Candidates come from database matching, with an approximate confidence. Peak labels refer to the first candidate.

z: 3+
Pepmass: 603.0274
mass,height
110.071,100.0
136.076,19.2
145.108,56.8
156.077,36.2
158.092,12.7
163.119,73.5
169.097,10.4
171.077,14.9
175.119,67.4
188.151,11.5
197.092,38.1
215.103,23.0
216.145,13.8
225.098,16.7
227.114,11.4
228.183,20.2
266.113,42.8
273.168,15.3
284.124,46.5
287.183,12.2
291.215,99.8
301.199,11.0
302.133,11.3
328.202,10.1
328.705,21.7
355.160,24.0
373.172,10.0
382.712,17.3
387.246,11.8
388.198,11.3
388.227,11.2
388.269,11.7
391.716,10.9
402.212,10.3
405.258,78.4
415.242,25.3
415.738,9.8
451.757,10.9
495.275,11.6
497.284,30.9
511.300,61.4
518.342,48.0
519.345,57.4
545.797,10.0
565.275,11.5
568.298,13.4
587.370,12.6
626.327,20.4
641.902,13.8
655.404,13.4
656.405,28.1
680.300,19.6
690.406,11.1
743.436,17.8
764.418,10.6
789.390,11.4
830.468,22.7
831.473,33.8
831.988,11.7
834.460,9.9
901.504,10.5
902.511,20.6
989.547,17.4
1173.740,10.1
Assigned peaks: {"110.071": "imm H", "136.076": "imm Y", "145.108": "intact tag", "158.092": "y1-17", "175.119": "y1", "497.284": "y5", "587.370": "b7^2", "1173.740": "b7"}
Match: (itraq4)-K(itraq4)LRPLYNHPAGPR (prob. 90%)
PTMs: an iTRAQ 4-plex tag on the N-terminus and an iTRAQ 4-plex tag on K1; Precursor mass error: -0.9 ppm; Backbone bonds with an ion: 3 of 12; Protein: Mitochondrial pyruvate carrier 2 (Mpc2, Q9D023); Position in protein: 27-39; Observed mass: 1806.060 Da; Residues whose order the peaks leave open: K1-N7, P9-P12

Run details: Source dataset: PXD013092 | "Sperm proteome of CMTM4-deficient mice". This sample is of Mus musculus origin. Experimental condition: material: sperm; itraq mix: Cmtm4 knockout and wild type. The peptides come from proteins digested with trypsin. Instrument | Q Exactive.